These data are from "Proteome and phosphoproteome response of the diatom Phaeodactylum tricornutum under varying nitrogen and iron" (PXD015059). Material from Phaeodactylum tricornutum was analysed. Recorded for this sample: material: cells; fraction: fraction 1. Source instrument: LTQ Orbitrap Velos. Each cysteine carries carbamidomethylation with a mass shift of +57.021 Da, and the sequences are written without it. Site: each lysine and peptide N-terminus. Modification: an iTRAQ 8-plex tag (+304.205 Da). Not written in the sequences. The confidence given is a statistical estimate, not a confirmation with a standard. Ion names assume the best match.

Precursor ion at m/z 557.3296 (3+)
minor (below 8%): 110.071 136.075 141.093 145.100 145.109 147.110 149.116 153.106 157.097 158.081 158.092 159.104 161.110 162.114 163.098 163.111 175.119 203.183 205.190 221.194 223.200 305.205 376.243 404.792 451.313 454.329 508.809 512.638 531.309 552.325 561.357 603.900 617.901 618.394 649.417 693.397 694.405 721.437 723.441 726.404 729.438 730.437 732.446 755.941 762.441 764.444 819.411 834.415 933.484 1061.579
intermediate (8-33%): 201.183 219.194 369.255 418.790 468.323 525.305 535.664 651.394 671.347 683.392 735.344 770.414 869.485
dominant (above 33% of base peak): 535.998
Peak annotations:
| m/z | ion |
|---|---|
| 175.119 | y(1) +R |
| 735.344 | y(7) |
| 834.415 | y(8) +V |
| 933.484 | y(9) +V |
| 369.255 | b(1)(2+) +K |
| 418.790 | b(2)(2+) +V |
| 468.323 | b(3)(2+) +V |
| 561.357 | b(5)(2+) +GE |
| 617.901 | b(6)(2+) +L |
| 158.092 | y(1)-NH3 |
| 671.347 | y(7)-CH4SO |
| 770.414 | y(8)-CH4SO |
| 869.485 | y(9)-CH4SO |
| 535.998 | p-CH4SO(3+) |
| 618.394 | b(6)(2+) 13C |
ID: KVVGELM[Oxidation]GGR, very strong
Precursor error: -8.2 ppm
Intensity explained: 47%